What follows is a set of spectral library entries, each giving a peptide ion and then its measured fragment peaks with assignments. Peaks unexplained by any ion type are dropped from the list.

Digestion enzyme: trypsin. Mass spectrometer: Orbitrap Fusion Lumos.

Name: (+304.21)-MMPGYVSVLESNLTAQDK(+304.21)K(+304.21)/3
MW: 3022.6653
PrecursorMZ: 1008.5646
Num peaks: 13
305.215 228 intact tag
436.255 999 b1
442.319 218 y2 2+
451.319 246 y1
567.296 988 b2
649.903 272 y6 2+
721.370 266 b4
883.624 346 y2
884.433 405 b5
983.504 433 b6
998.654 265 y3
1052.522 290 b7-H2O
1298.791 308 y6
Confidence: firm, 99%

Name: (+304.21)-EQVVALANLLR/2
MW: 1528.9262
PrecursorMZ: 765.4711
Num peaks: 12
175.118 611 y1
305.214 329 intact tag
434.256 821 b1
562.316 543 b2
661.383 468 b3
760.458 411 b4
770.488 453 y7
831.488 999 b5
869.554 382 y8
968.628 537 y9
1015.617 370 b7
1096.680 836 y10
Confidence: firm, 99%

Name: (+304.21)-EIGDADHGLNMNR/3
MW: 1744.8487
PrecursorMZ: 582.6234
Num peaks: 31
110.071 448 H immonium
175.118 96 y1
225.098 37 int DH-CO
253.093 38 int DH
272.135 38 y2-NH3
289.161 40 y2
305.214 57 intact tag
324.130 36 int ADH
421.208 319 y7 2+
434.259 256 b1
514.240 86 y9 2+
521.760 131 b7 2+
534.244 182 y4
547.341 80 b2
550.270 158 b8 2+
600.264 41 y11 2+
604.363 70 b3
647.329 212 y5
656.804 84 y12 2+
663.833 83 b10 2+
687.323 58 y6-NH3
704.349 999 y6
719.386 380 b4
790.427 79 b5
824.384 45 y7-NH3
841.408 342 y7
905.453 503 b6
956.433 86 y8
1027.474 93 y9
1199.518 147 y11
1312.604 75 y12
Confidence: firm, 99%

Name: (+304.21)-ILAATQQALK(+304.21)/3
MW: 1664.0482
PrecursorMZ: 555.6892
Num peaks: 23
212.102 49 int TQ-H2O
230.113 130 int TQ
257.124 66 int QQ
305.214 97 intact tag
390.303 120 a1
418.299 413 b1
451.321 950 y1
531.382 568 b2
564.404 764 y2
574.430 40 a3
602.420 999 b3
635.441 464 y3
645.461 36 a4
673.457 806 b4
745.491 55 y4-H2O
746.468 94 y4-NH3
756.493 187 b5-H2O
763.499 125 y4
774.504 291 b5
874.529 39 y5-NH3
884.552 76 b6-H2O
902.563 109 b6
1030.621 11 b7
Confidence: firm, 99%

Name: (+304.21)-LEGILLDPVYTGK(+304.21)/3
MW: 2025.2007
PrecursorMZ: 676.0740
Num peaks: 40
136.075 106 Y immonium
169.133 249 int PV-CO
197.128 175 int PV
213.087 40 int DP
227.175 30 int IL
229.118 15 int LD
237.123 47 int YT-CO
265.118 41 int YT
305.215 36 intact tag
312.155 70 int DPV
326.170 15 int LDP
342.201 127 int LLD
360.191 60 int PVY
377.724 53 y4-H2O 2+
390.303 34 a1
418.298 117 b1
451.320 148 y1
461.238 26 int PVYT
475.784 25 y6-H2O 2+
484.789 59 y6 2+
508.341 636 y2
547.340 117 b2
591.377 17 y3-H2O
604.362 392 b3
609.388 630 y3
689.451 178 a4
699.434 19 b4-H2O
717.445 999 b4
754.441 83 y4-H2O
772.451 589 y4
802.538 26 a5
830.529 634 b5
871.519 70 y5
915.619 19 a6
943.613 192 b6
950.561 24 y6-H2O
968.573 167 y6
1058.639 710 b7
1083.599 35 y7
1254.763 36 b9
Confidence: firm, 99%

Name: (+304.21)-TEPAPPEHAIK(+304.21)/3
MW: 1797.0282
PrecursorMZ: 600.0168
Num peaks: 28
110.071 319 H immonium
209.103 71 int HA
267.109 42 int EH
305.214 78 intact tag
324.155 142 int PPE
386.754 155 y4 2+
406.262 83 b1
435.199 27 int PEHA
451.320 439 y1
461.215 60 int PPEH
499.801 80 y6 2+
532.250 50 int PPEHA
535.305 456 b2
548.327 501 y7 2+
564.404 399 y2
582.304 159 b8 2+
617.823 107 b9 2+
632.359 91 b3
635.441 362 y3
675.399 249 a4
685.383 57 b4-H2O
703.395 999 b4
772.500 146 y4
800.449 41 b5
901.541 71 y5
998.596 138 y6
1026.544 191 b7
1095.647 80 y7
Confidence: firm, 99%